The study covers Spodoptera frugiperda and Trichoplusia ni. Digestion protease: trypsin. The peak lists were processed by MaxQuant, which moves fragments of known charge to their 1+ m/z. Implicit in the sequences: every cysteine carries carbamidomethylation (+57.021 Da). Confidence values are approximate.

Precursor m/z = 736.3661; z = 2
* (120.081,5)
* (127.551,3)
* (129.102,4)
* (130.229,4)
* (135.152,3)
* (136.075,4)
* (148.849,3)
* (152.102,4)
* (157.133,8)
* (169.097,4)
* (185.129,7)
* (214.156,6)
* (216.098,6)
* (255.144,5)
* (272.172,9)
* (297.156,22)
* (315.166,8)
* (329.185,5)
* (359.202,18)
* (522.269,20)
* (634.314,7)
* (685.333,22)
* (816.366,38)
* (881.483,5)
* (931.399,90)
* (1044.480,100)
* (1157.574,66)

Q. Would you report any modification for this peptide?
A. No.

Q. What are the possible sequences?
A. VSQLLDMYYSPR [firm, 99%]

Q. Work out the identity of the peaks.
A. {"imm. Y": 136.075, "b2-H2O": 169.097, "internal SQ": 216.098, "y2-NH3": 255.144, "y2": 272.172, "b3-H2O": 297.156, "b3": 315.166, "y3": 359.202, "y4": 522.269, "y10-H2O^2+": 634.314, "y5": 685.333, "y6": 816.366, "y7": 931.399, "y8": 1044.480, "y9": 1157.574}

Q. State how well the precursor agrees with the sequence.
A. The m/z should be 736.3661 in theory, so the error is 0.0 ppm.

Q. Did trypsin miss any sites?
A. No site was missed.

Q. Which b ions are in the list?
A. b3.

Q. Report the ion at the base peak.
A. The ion y8 gives the peak at m/z 1044.480; it corresponds to the last 8 residues (LDMYYSPR), charge 1+.